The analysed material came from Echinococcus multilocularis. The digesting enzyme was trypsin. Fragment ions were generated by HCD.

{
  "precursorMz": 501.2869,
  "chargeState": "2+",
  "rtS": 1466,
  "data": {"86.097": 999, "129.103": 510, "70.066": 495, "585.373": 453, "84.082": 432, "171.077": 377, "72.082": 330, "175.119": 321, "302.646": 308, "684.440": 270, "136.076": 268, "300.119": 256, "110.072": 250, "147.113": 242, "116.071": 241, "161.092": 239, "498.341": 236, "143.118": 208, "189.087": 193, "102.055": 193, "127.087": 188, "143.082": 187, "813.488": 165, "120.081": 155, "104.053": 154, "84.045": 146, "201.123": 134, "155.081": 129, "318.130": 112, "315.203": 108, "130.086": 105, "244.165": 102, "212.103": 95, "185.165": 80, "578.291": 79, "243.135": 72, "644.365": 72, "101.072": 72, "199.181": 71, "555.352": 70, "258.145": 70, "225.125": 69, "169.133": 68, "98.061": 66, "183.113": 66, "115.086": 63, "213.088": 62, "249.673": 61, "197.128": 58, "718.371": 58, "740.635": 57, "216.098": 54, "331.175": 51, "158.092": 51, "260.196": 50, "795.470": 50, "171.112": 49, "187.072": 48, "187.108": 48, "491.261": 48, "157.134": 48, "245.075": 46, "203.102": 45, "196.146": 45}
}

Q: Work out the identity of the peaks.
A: 175.12 [y1 +R], 498.34 [y4 +PLL], 249.67 [y4++], 585.37 [y5 +S], 684.44 [y6 +V], 813.49 [y7 +E], 189.09 [b2 +ST], 318.13 [b3 +E], 158.09 [y1-NH3], 795.47 [y7-H2O], 171.08 [b2-H2O], 300.12 [b3-H2O], 161.09 [a2], 187.11 [int(VS)], 70.07 [immonium P], 72.08 [immonium V], 84.05 [immonium E-H2O], 86.10 [immonium L/I], 102.06 [immonium E]

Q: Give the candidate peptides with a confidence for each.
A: STEVSPLLR 0.99